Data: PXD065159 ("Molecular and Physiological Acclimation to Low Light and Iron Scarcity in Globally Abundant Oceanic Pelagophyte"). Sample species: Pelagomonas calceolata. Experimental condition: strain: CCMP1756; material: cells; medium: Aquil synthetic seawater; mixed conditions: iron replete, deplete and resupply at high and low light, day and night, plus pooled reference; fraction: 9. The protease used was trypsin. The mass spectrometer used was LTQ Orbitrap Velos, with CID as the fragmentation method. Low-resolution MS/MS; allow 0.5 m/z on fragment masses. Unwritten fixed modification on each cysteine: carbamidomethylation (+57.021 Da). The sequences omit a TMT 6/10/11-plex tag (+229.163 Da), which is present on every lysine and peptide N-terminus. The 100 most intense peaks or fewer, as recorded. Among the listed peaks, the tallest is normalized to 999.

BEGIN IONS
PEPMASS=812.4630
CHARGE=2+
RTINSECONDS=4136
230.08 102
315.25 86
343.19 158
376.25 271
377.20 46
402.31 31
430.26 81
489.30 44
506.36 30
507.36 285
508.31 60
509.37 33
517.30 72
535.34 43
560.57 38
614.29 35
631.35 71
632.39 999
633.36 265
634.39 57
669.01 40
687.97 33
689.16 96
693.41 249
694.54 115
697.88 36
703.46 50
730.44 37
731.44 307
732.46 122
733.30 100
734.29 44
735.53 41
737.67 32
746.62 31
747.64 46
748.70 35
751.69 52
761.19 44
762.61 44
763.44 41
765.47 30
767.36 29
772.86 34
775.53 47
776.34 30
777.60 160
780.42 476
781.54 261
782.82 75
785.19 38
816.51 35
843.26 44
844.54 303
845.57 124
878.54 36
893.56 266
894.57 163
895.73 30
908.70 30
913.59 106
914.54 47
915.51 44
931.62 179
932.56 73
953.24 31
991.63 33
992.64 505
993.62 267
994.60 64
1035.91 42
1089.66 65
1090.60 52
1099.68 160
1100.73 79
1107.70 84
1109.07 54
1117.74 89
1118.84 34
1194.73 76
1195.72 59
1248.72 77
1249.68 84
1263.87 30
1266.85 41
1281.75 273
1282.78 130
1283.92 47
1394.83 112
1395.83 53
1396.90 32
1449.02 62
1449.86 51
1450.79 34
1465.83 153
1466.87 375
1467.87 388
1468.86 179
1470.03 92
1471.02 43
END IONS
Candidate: LSSDVLSWMK (near certain)
PTMs: only the fixed ones
Theoretical neutral mass: 1622.9108 Da
Error: +0.4 ppm
Explained intensity: 64%
Backbone bonds with an ion: 9 of 9
Species: Pelagomonas calceolata
Observed mass: 1622.911 Da
Peak annotations: [(315.25, "a(1)+"), (343.19, "b(1)+"), (376.25, "y(1)+"), (377.20, "y(1)+ isotope"), (402.31, "a(2)+"), (430.26, "b(2)+"), (507.36, "y(2)+"), (508.31, "y(2)+ isotope"), (517.30, "b(3)+"), (614.29, "b(4)-H2O+"), (632.39, "b(4)+"), (633.36, "b(4)+ isotope"), (693.41, "y(3)+"), (694.54, "y(3)+ isotope"), (703.46, "a(5)+"), (731.44, "b(5)+"), (732.46, "b(5)+ isotope"), (780.42, "y(4)+"), (781.54, "y(4)+ isotope"), (816.51, "a(6)+"), (844.54, "b(6)+"), (845.57, "b(6)+ isotope"), (893.56, "y(5)+"), (894.57, "y(5)+ isotope"), (913.59, "b(7)-H2O+"), (914.54, "b(7)-H2O+ isotope"), (931.62, "b(7)+"), (932.56, "b(7)+ isotope"), (992.64, "y(6)+"), (993.62, "y(6)+ isotope"), (1099.68, "b(8)-H2O+"), (1100.73, "b(8)-H2O+ isotope"), (1107.70, "y(7)+"), (1117.74, "b(8)+"), (1118.84, "b(8)+ isotope"), (1194.73, "y(8)+"), (1195.72, "y(8)+ isotope"), (1248.72, "b(9)+"), (1281.75, "y(9)+"), (1282.78, "y(9)+ isotope")]